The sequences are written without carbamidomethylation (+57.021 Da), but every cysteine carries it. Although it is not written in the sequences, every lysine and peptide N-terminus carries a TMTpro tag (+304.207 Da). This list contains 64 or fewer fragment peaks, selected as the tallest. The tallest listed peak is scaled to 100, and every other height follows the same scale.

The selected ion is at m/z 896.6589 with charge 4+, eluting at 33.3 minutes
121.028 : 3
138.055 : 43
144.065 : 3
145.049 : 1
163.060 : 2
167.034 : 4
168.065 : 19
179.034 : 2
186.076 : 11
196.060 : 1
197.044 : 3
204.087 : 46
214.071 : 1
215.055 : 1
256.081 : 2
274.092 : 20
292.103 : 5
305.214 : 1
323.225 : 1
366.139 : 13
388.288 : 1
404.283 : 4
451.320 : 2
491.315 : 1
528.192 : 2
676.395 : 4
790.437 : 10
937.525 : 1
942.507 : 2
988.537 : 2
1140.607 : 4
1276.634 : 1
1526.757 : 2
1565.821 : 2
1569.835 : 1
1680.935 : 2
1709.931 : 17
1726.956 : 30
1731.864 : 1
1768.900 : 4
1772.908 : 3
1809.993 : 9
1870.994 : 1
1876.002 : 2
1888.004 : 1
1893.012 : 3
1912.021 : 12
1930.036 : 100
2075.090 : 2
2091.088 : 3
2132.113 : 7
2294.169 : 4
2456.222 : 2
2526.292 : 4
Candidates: {"VSGQNPTSSNK, glycosylated (about 1857 Da of glycan, composition uncertain)": 0.90}
Observed mass: 3582.606 Da
Assignments: 138.055 (HexNAc fragment), 144.065 (HexNAc fragment), 168.065 (HexNAc-2H2O), 186.076 (HexNAc-H2O), 204.087 (HexNAc), 274.092 (NeuAc-H2O), 292.103 (NeuAc), 305.214 (whole tag), 366.139 (HexHexNAc), 404.283 (b1+), 451.320 (y1+), 491.315 (b2+), 528.192 (Hex2HexNAc), 676.395 (b4+), 790.437 (b5+), 937.525 (y6+), 988.537 (b7+), 1276.634 (b10+), 1726.956 (Y0+), 1930.036 (Y1+)

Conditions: The sample under study is from Rattus norvegicus. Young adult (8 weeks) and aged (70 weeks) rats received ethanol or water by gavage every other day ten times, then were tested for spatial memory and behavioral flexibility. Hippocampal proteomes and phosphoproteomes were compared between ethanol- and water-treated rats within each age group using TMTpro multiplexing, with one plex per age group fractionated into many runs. Experimental condition: material: hippocampus; time: aged (70 weeks old at start); tmt mix: ethanol gavage and water gavage rats; fraction: 23. Protease: trypsin. Spectra were acquired on Q Exactive HF.